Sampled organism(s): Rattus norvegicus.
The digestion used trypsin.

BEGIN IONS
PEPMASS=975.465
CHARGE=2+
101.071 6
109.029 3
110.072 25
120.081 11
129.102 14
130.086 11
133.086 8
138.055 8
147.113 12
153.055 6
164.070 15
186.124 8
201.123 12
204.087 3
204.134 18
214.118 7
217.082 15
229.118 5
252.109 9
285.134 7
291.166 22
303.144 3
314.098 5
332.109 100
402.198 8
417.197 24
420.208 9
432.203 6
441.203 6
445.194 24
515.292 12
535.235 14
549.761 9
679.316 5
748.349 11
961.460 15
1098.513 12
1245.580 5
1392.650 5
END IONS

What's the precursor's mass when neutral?
Evaluating 2 × (m/z − 1.00728) gives 1948.915 Da.

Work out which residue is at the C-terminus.
K = lysine.

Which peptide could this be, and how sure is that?
TDDIIFFHNVNVDESGK
Estimated confidence: confident, 99%

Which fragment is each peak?
ion	m/z
H immonium	110.07
F immonium	120.08
y1-H2O	129.10
y1-NH3	130.09
y1	147.11
y2-H2O	186.12
int(DI-CO)	201.12
y2	204.13
int(NV)	214.12
b2	217.08
int(DI)	229.12
int(HN)	252.11
int(FH)	285.13
y3	291.17
b3-H2O	314.10
b3	332.11
y4-H2O	402.20
a4	417.20
y4	420.21
int(FFH)	432.20
b4	445.19
y5	535.24
y10++	549.76
y7	748.35
y9	961.46
y10	1098.51
y11	1245.58
y12	1392.65

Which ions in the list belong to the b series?
b2, b3 and b4.